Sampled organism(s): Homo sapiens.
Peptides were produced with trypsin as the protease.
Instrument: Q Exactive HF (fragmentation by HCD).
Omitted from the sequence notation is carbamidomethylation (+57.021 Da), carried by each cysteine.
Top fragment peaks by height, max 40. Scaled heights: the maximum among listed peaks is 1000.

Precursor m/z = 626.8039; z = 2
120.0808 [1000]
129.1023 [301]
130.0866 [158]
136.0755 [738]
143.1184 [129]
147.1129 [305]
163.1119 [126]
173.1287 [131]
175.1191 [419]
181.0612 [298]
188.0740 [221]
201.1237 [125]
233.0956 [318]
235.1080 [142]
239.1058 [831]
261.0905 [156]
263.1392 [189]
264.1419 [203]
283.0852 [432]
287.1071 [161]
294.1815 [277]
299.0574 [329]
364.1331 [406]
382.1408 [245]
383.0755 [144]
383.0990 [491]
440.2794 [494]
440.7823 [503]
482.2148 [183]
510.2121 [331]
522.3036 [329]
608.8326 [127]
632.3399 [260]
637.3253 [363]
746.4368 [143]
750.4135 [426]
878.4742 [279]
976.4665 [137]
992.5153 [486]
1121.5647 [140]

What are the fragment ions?
immonium F: 120.0808
y1+: 175.1191
a2+: 233.0956
b2+: 261.0905
y4+: 522.3036
y5+: 637.3253
y6+: 750.4135
y8+: 878.4742
y9+: 992.5153
y10+: 1121.5647

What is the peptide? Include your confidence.
MENGALDSFLR (confidence 0.99)